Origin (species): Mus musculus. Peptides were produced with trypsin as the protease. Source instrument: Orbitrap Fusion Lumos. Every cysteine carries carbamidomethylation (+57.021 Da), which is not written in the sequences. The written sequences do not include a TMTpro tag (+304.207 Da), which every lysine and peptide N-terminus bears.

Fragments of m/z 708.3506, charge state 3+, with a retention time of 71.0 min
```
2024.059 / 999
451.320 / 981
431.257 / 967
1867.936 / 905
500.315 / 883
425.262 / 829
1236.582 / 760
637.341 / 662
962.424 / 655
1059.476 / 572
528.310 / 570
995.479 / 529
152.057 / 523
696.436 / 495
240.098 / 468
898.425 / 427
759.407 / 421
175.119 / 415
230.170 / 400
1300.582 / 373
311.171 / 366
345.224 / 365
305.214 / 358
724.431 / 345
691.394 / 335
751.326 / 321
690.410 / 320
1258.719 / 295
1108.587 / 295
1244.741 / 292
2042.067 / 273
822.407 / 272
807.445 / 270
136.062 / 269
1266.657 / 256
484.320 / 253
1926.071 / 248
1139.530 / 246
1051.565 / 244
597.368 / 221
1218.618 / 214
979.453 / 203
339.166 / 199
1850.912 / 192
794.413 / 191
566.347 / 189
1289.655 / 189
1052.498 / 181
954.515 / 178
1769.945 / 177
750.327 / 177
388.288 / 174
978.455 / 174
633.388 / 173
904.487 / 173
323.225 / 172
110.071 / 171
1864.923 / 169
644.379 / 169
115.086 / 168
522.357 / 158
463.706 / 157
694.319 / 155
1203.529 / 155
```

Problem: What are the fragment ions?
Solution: 175.119 (y1 +R), 425.262 (y3 +HL), 637.341 (y5 +PD), 807.445 (y7 +AV), 954.515 (y8 +F), 1051.565 (y9 +P), 1108.587 (y10 +G), 1266.657 (y12 +SA), 694.319 (b10++), 644.379 (b3-H3PO4), 759.407 (b4-H3PO4), 463.706 (b5-H2O++), 1218.618 (b9-H3PO4), 1289.655 (b10-H3PO4), 110.071 (immonium H), 305.214 (tag ion)

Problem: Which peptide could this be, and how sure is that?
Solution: RNS[Phospho]DSAGPFAVPDHLR
Assignment confidence: 0.98